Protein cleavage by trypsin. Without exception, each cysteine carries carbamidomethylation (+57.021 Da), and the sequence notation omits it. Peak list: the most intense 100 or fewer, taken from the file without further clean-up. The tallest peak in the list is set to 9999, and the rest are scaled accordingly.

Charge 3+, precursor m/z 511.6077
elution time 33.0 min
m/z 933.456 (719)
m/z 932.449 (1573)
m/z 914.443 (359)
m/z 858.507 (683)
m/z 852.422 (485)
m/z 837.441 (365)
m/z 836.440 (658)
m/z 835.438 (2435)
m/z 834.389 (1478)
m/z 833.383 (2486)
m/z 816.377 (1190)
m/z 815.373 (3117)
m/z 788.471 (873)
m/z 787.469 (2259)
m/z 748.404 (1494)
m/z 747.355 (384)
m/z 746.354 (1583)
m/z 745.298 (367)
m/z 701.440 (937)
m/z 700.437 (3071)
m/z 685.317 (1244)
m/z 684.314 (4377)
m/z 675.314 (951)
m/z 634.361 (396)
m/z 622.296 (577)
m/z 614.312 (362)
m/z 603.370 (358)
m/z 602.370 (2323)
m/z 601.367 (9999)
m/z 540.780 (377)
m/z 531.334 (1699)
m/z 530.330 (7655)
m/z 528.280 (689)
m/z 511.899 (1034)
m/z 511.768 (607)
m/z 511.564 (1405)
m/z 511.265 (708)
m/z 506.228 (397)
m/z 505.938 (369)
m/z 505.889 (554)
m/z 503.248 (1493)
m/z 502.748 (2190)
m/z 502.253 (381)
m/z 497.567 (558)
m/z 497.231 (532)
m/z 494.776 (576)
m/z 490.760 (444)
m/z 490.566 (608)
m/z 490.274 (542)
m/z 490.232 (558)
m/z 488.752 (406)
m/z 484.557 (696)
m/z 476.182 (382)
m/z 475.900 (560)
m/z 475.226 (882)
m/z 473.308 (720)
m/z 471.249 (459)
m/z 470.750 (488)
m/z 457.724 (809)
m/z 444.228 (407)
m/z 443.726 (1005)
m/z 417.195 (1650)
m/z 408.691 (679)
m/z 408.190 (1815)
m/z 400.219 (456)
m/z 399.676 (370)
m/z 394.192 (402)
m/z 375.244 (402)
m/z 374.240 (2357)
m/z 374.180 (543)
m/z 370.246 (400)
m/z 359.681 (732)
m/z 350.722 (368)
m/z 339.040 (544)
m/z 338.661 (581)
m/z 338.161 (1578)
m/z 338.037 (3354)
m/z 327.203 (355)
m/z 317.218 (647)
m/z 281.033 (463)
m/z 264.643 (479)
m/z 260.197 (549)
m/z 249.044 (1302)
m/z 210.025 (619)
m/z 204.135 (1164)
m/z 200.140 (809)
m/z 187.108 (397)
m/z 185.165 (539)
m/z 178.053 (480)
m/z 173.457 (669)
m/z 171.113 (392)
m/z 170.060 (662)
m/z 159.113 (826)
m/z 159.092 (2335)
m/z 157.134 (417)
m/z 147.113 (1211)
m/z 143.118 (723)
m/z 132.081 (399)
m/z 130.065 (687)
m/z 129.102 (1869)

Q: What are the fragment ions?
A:
ion	m/z
y1 +K	147.113
y2 +G	204.135
y3 +L	317.218
y3 2+	159.113
y4 +G	374.240
y5 +V	473.308
y6 +G	530.330
y7 +A	601.367
y8 +V	700.437
y8 2+	350.722
y9 +S	787.469
y10 +A	858.507
b2 +AK	200.140
b4 +AE	400.219
b5 +Q	528.280
b5 2+	264.643
b6 +M[+15.9949]	675.314
b6 2+	338.161
b7 +A	746.354
b8 +S	833.383
b8 2+	417.195
b9 +V	932.449
b10 2+ +A	502.253
y1-H2O	129.102
y2-NH3	187.108
b8-H2O	815.373
b8-H2O 2+	408.190
b9-H2O	914.443
b9-H2O 2+	457.724
prec-CH4SO 3+	490.274
prec-NH3 3+	505.938
int(VA-CO)	143.118
int(VA)	171.113
int(VAGV)	327.203
int(AEQM[+15.9949])	476.182
b6 2+ iso1	338.661
y4 iso1	375.244
b8-H2O 2+ iso1	408.691
y6 iso1	531.334
y7 iso1	602.370
y7 iso2	603.370
y8 iso1	701.440
b7 iso1	747.355
y9 iso1	788.471
b8-H2O iso1	816.377
b8 iso1	834.389
b9 iso1	933.456

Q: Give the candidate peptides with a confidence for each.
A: AKAEQM[+15.9949]ASVAGVGLGK - confident, 99%

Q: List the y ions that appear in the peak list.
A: y1, y2, y3, y4, y5, y6, y7, y8, y9 and y10.

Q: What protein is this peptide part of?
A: Hypothetical periplasmic protein (cbdbA1106, A0A916NZK7), residues 189 to 204.

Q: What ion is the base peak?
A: That's y7 at m/z 601.367, in other words the last 7 residues (AGVGLGK), charge 1+.